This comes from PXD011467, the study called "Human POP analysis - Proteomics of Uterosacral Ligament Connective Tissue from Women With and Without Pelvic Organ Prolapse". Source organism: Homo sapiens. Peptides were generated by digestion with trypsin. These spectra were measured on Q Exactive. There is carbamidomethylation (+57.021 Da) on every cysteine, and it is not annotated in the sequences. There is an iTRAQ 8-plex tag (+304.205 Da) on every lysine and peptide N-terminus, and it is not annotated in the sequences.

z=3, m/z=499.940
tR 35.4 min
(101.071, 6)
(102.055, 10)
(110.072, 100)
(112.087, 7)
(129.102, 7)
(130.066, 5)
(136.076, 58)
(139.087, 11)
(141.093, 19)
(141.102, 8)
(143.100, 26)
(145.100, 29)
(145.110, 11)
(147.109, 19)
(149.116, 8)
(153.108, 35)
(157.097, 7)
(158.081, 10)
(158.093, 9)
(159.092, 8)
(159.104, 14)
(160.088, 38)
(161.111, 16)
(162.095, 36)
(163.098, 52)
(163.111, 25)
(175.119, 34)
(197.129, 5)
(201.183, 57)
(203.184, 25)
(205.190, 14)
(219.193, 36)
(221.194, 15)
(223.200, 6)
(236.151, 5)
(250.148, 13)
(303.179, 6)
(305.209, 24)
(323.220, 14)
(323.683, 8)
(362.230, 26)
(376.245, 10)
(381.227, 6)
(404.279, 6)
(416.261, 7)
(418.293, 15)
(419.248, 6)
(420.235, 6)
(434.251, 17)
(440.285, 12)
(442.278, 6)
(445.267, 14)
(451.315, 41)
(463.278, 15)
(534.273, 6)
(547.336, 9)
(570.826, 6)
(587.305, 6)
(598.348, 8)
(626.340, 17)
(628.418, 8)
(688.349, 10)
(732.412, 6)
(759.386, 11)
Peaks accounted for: 175.119 y1 +R, 303.179 y2 +Q, 587.305 y4 +FH, 688.349 y5 +T, 759.386 y6 +A, 362.230 b1 +G, 463.278 b2 +T, 626.340 b3 +Y, 158.093 y1-NH3, 445.267 b2-H2O, 598.348 a3, 101.071 imm. Q, 110.072 imm. H, 112.087 imm. R-NH3, 136.076 imm. Y, 305.209 cleaved tag
Best candidate: GTYLATFHQR
Confidence in the match: very high, 99%
Mods: only the fixed ones
Matched intensity: 32%
Backbone bonds with an ion: 8 of 9
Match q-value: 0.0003
Neutral mass: 1496.798 Da
Order taken from the database: F7-H8